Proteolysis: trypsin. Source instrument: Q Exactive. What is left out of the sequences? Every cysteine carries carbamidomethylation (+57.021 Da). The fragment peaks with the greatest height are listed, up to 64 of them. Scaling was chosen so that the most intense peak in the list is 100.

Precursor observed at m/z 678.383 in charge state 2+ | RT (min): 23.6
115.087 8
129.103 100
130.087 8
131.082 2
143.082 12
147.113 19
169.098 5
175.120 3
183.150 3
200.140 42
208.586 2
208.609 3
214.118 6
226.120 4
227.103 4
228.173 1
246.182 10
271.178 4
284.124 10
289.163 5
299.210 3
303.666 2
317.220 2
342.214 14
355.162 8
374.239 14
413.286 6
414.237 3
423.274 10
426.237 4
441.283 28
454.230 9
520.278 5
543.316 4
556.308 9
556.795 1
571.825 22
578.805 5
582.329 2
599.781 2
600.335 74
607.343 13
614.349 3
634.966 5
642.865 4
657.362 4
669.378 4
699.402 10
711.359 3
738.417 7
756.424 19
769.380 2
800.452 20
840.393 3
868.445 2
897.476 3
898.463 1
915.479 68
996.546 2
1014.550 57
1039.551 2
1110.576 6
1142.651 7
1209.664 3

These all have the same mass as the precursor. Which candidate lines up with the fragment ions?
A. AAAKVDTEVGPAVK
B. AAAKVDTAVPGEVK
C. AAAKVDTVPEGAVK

Answer: C (AAAKVDTVPEGAVK). Matched b and y ion counts: 21 for A, 19 for B and 24 for C.

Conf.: 99%
Interpreted peaks: 147.113 [y1 +K], 246.182 [y2 +V], 317.220 [y3 +A], 374.239 [y4 +G], 600.335 [y6 +PE], 699.402 [y7 +V], 800.452 [y8 +T], 915.479 [y9 +D], 1014.550 [y10 +V], 1142.651 [y11 +K], 571.825 [y11^2], 607.343 [y12^2 +A], 642.865 [y13^2 +A], 143.082 [b2 +AA], 214.118 [b3 +A], 342.214 [b4 +K], 441.283 [b5 +V], 556.308 [b6 +D], 657.362 [b7 +T], 756.424 [b8 +V], 1039.551 [b11 +PEG], 520.278 [b11^2], 1110.576 [b12 +A], 1209.664 [b13 +V], 129.103 [y1-H2O], 130.087 [y1-NH3], 299.210 [y3-H2O], 582.329 [y6-H2O], 897.476 [y9-H2O], 898.463 [y9-NH3], 996.546 [y10-H2O], 423.274 [b5-H2O], 738.417 [b8-H2O], 115.087 [a2], 413.286 [a5], 669.378 [prec-H2O^2], 200.140 [int(AK)], 227.103 [int(PE)], 271.178 [int(AAK)], 284.124 [int(PEG)], 355.162 [int(PEGA)], 414.237 [int(AKVD)], 454.230 [int(PEGAV)]